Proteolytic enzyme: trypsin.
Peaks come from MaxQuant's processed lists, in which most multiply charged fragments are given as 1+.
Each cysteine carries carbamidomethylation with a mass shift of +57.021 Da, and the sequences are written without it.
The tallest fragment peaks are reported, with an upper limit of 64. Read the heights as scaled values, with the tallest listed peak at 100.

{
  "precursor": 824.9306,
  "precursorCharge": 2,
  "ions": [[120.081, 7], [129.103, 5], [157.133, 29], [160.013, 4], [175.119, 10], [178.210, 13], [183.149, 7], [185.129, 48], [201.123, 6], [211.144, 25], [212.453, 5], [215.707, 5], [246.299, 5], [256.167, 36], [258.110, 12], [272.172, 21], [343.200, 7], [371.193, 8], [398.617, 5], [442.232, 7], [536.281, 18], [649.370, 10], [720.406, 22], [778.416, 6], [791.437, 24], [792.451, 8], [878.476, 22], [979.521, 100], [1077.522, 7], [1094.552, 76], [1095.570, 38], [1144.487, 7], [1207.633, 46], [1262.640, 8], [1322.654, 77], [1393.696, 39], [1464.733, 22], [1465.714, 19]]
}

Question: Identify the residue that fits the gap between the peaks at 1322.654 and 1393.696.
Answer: The spacing comes out at 71.042. That corresponds to alanine (A), residue mass 71.037.

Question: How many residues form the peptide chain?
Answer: A total of 16 residues.

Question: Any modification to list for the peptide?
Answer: No, none.

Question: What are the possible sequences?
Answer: ALAADLDTSAALTYPR, probability 0.99

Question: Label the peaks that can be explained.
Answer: 979.521 is y9, 1322.654 is y12, 1094.552 is y10, 185.129 is b2, 1207.633 is y11, 1393.696 is y13, 1095.570 is b12-H2O, 256.167 is b3, 157.133 is a2, 791.437 is y7, 720.406 is y6, 878.476 is y8, 1464.733 is y14, 272.172 is y2, 536.281 is y4, 258.110 is int AAD, 649.370 is y5, 175.119 is y1, 371.193 is int LAAD, 343.200 is int SAAL, 442.232 is b5, 1077.522 is y10-NH3

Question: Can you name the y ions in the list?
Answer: y1, y2, y4, y5, y6, y7, y8, y9, y10, y11, y12, y13 and y14.